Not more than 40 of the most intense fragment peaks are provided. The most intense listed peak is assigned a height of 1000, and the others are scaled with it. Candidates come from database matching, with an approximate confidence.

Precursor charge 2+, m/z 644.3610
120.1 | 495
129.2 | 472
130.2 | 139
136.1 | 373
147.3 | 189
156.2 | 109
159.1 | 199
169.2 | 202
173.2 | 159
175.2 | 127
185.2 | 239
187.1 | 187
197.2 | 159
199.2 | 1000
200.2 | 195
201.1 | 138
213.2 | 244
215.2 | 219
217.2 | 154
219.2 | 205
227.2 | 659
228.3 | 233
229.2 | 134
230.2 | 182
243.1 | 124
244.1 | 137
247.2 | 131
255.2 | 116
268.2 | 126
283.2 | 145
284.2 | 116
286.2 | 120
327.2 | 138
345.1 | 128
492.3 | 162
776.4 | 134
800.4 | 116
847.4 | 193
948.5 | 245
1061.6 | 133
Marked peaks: {"y1 +K": 147.3, "y4 +EES": 492.3, "y7 +GNI": 776.4, "y8 +A": 847.4, "y9 +T": 948.5, "y10 +I": 1061.6, "b2 +II": 227.2, "y1-18": 129.2, "y2-17": 217.2, "y3-18": 345.1, "a2": 199.2}
Top candidate: IIITAGNIEESK (very strong)
Chemical formula: C56H98N14O20 | Theoretical neutral mass: 1286.7082 Da | Precursor error: -0.6 ppm | Share of listed intensity explained: 40% | Backbone bonds with an ion: 6 of 11 | Protein: Deoxyribonuclease TATDN1 (LOC411837, A0A7M7R5J3) | Protein positions: 53-64 | Observed mass: 1286.707 Da

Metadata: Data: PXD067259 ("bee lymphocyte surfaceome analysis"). Material from Apis mellifera was analysed. Conditions of this sample: material: hemocytes; extract: cell-surface tryptic shaving peptides. Cleaved with trypsin. For these measurements the instrument was Orbitrap Exploris 240 and fragmentation was done by HCD. Fragments were measured at unit resolution, so match them within 0.5 m/z.